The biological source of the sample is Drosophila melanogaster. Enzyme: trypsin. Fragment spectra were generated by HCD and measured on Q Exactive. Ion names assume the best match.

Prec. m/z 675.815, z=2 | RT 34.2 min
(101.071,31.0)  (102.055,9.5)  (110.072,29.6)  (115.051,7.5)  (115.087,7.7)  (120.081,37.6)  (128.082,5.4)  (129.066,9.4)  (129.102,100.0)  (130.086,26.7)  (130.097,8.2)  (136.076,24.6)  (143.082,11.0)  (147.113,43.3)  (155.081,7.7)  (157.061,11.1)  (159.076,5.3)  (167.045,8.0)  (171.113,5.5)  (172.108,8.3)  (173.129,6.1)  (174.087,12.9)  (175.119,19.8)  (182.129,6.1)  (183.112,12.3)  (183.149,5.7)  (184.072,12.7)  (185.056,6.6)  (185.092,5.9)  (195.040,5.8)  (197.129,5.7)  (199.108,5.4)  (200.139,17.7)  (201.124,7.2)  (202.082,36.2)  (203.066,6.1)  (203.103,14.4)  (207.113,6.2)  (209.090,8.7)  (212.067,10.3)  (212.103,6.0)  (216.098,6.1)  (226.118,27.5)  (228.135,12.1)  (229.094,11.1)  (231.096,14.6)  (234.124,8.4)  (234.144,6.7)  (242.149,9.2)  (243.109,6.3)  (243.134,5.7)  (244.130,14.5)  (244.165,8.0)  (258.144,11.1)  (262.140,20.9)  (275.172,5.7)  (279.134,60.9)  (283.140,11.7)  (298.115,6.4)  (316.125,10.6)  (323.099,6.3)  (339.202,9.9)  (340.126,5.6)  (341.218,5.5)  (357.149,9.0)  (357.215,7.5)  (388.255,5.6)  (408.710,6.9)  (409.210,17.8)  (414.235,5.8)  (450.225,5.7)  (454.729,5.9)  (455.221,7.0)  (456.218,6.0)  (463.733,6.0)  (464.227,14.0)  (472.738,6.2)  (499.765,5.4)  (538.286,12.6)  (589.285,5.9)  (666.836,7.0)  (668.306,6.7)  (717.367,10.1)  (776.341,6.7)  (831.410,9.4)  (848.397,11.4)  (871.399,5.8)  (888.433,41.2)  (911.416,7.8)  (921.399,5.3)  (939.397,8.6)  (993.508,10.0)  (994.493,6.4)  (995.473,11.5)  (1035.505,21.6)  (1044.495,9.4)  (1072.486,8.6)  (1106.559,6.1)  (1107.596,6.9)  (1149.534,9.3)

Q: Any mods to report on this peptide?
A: Negative.

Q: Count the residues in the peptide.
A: A total of 12 residues.

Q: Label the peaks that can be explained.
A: y2 +PY = 279.134 | y6 = 717.367 | y7 +N = 831.410 | y8 +G = 888.433 | y9 +F = 1035.505 | y10 +N = 1149.534 | b2 +NS = 202.082 | b3 +N = 316.125 | b10 = 1072.486 | y8-NH3 = 871.399 | b2-H2O = 184.072 | b2-NH3 = 185.056 | b3-H2O = 298.115 | a2 = 174.087 | a10 = 1044.495 | Imm-F = 120.081 | Imm-Y = 136.076

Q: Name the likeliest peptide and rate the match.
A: NSNFGNNRPAPY
Confidence: 0.99

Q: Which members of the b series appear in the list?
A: b2, b3 and b10.

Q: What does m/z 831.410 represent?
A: The ion at m/z 831.410 is y7, corresponding to the last 7 residues (NNRPAPY), charge 1+.